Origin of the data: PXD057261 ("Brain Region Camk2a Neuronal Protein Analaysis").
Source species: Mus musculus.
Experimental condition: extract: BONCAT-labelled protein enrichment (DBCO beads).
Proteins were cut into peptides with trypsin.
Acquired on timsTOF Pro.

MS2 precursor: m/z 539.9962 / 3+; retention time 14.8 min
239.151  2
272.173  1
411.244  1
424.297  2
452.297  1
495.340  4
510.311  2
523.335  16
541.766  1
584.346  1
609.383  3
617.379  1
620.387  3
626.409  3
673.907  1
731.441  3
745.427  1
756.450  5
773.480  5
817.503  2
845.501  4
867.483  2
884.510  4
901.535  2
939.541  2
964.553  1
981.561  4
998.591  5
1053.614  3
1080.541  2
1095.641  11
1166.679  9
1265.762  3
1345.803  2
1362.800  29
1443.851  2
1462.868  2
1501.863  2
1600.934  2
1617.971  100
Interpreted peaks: b2-17 at 239.151; y2 at 272.173; y3-17 at 411.244; b4 at 452.297; a5 at 495.340; y4-17 at 510.311; b5 at 523.335; y5-17 at 609.383; b6 at 620.387; y5 at 626.409; b12(2+) at 673.907; y6-17 at 756.450; y6 at 773.480; a8 at 817.503; b8 at 845.501; y7-17 at 884.510; y7 at 901.535; y8-17 at 981.561; y8 at 998.591; y9 at 1095.641; y10 at 1166.679; y12 at 1362.800; b13 at 1443.851; y13-17 at 1501.863; parent at 1617.971
Interpretation: VRPVAPPQFVVRPR - 99%
Modified residues: none | Formula: C75H124N24O16 | Precursor mass error: +2.5 ppm | Matched intensity: 89% | Bonds covered: 9 of 13 | Source protein: Roundabout homolog 2 (Robo2, Q7TPD3) | Observed mass: 1616.967 Da | Stretches of unproven order: V1-R2, P3-V4, V10-R12